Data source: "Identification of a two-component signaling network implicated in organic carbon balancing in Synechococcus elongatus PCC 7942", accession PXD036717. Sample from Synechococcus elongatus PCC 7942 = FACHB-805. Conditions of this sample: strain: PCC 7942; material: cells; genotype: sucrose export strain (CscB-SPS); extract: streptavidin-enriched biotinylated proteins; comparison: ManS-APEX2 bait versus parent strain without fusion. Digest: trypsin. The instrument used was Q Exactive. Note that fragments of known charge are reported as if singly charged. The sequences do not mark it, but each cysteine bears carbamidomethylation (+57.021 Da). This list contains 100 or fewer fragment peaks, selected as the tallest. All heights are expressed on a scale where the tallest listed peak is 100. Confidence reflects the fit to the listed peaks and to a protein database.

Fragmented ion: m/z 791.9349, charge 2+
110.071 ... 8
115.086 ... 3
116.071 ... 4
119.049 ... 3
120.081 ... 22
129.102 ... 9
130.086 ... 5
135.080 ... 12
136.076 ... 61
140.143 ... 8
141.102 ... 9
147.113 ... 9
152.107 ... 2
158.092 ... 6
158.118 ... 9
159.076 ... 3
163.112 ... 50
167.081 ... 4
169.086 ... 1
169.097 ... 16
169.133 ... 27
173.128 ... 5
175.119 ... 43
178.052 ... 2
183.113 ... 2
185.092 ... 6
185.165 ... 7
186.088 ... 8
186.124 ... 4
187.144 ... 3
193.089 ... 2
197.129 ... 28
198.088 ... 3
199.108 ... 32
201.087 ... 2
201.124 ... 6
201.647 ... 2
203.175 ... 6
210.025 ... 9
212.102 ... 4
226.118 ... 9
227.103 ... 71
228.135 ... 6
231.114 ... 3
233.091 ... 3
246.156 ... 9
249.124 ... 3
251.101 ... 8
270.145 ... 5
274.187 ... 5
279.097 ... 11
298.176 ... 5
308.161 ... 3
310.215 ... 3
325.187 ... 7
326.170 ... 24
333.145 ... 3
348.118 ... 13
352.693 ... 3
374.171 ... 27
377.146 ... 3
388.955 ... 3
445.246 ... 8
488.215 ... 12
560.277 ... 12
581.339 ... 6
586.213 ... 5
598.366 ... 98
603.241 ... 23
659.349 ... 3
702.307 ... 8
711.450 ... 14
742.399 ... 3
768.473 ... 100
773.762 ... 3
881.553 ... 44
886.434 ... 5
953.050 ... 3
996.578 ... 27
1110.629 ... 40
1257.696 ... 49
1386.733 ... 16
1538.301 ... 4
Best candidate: VPEFNDLGLPQVVR
P(correct): 99%
Modifications: none; Formula: C72H115N19O21; Calculated mass: 1581.8515 Da; Precursor mass error: +2.4 ppm; Intensity explained: 66%; Cleavages seen: 11 of 13; From protein: Twitching motility protein (Synpcc7942_2070, Q31LG9); Position in protein: 105-118
Fragment matches: 175.119 = y1; 274.187 = y2; 598.366 = y5; 711.450 = y6; 768.473 = y7; 881.553 = y8; 996.578 = y9; 1110.629 = y10; 1257.696 = y11; 1386.733 = y12; 742.399 = y13++; 197.129 = b2; 326.170 = b3; 702.307 = b6; 158.092 = y1-NH3; 581.339 = y5-NH3; 308.161 = b3-H2O; 169.133 = a2; 298.176 = a3; 199.108 = PE-CO internal; 226.118 = PQ internal; 227.103 = PE internal; 228.135 = QV internal; 325.187 = PQV internal; 374.171 = PEF internal; 377.146 = FND internal; 488.215 = PEFN internal; 603.241 = PEFND internal; 120.081 = immonium F